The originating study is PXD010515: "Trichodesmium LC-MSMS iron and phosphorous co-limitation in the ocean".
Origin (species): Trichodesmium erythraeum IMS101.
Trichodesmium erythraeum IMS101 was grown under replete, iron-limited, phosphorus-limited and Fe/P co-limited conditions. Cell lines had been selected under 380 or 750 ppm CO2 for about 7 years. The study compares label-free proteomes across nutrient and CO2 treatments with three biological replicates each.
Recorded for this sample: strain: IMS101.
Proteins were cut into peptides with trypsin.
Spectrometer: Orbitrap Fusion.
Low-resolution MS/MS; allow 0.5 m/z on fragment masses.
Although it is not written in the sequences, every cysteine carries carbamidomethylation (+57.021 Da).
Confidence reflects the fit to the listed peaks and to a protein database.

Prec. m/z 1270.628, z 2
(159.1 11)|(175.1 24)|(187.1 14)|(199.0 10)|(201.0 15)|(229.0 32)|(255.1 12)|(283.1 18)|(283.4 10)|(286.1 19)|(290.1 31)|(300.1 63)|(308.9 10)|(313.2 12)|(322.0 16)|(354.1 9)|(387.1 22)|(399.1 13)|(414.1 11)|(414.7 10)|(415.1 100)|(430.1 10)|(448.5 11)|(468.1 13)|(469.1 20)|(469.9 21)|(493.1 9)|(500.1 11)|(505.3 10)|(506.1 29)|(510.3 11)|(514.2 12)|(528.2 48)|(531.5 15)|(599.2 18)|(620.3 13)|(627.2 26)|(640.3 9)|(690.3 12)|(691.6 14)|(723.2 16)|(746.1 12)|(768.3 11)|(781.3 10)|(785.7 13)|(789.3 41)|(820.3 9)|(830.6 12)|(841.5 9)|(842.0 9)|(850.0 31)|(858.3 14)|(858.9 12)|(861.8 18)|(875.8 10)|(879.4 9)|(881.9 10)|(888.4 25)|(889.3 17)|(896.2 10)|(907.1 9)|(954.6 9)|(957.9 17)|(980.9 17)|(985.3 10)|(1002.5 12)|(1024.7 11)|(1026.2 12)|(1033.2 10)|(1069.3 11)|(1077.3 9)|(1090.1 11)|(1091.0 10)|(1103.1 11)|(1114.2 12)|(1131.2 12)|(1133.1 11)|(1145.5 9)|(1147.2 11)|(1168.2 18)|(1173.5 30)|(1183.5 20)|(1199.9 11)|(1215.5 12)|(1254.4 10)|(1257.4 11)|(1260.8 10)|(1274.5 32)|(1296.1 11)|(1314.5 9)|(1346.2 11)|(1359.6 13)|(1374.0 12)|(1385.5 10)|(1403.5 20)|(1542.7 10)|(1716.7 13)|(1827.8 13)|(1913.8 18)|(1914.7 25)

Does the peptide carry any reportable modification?
No modification to report.

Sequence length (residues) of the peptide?
Residues: 24.

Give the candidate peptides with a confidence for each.
DLGELVPTPTNETGNNVGLLTDDR
Match probability: 0.99

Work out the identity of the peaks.
175.1 is y1, 201.0 is a2, 229.0 is b2, 286.1 is b3, 290.1 is y2, 387.1 is a4 or y3-H2O, 415.1 is b4, 500.1 is a5, 506.1 is y4, 528.2 is b5, 599.2 is a6, 627.2 is b6, 789.3 is y7, 858.3 is y16(2+), 888.4 is y8, 889.3 is y8 iso1, 1002.5 is y9, 1173.5 is y11, 1274.5 is y12, 1403.5 is y13, 1913.8 is y18, 1914.7 is y18 iso1

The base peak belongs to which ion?
The peak at m/z 415.1 is assigned to b4, which represents the first 4 residues (DLGE), charge 1+.

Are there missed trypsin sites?
No missed cleavages.

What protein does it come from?
Peptidase-like (Tery_1892, Q114C6), residues 374 to 397.

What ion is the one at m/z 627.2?
m/z 627.2 is identified as b6, representing the first 6 residues (DLGELV), charge 1+.